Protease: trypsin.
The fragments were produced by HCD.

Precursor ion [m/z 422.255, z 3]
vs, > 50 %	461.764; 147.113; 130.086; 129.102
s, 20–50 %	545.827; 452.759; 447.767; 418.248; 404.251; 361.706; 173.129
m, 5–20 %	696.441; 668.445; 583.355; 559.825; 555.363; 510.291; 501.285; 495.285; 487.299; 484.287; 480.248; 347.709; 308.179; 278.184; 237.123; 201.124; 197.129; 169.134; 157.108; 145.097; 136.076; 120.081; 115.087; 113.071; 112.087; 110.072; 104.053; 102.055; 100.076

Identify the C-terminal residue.
It is lysine (K).

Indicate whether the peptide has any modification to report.
No.

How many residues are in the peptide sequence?
The peptide is 11 residues long.

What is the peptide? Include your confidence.
RPPRSQLSPVK - very high, 99%

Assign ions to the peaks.
112.09 [Imm-R-NH3], 129.10 [y1-H2O], 130.09 [y1-NH3], 147.11 [y1], 169.13 [int PV-CO], 173.13 [int LS-CO], 197.13 [int PV], 201.12 [int LS], 361.71 [b6²⁺], 418.25 [b7²⁺], 452.76 [b8-H2O²⁺], 461.76 [b8²⁺], 501.29 [b9-H2O²⁺], 510.29 [b9²⁺], 545.83 [y10-H2O²⁺], 559.83 [b10²⁺]

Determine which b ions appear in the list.
b6, b7, b8, b9 and b10.